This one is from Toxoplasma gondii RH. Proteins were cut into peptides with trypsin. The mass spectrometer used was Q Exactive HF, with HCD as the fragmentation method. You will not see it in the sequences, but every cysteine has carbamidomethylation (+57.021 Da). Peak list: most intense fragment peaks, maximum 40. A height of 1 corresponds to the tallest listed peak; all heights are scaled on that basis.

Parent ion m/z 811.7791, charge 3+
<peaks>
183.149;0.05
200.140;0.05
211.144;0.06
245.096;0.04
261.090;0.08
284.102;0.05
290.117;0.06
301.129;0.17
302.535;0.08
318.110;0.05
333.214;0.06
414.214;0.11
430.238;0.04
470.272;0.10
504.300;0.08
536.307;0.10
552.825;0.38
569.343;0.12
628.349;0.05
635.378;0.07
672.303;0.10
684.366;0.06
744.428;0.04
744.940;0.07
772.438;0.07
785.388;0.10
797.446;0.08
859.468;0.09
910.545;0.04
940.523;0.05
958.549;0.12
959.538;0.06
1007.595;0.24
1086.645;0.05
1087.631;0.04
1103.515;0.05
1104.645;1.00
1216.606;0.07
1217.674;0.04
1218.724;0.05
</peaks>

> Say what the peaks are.
y10 (1104.645); y10 2+ (552.825); y9 (1007.595); internal WN (301.129); y5 (569.343); internal IWN (414.214); internal PPLID (536.307); b8-H2O (785.388); y4 (470.272); b7-H2O (672.303); internal ME (261.090); y9 2+ (504.300); y7 (797.446); b11 (1216.606); internal PPLIDV (635.378); y6 (684.366); internal LP (211.144); y3 (333.214); b3 (290.117); internal MEG (318.110); internal LP-CO (183.149); y10-H2O (1086.645); b10 (1103.515); y8 (910.545)

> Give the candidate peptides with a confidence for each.
- SAMEGLTIWNLLPPLIDVHSVK, 0.99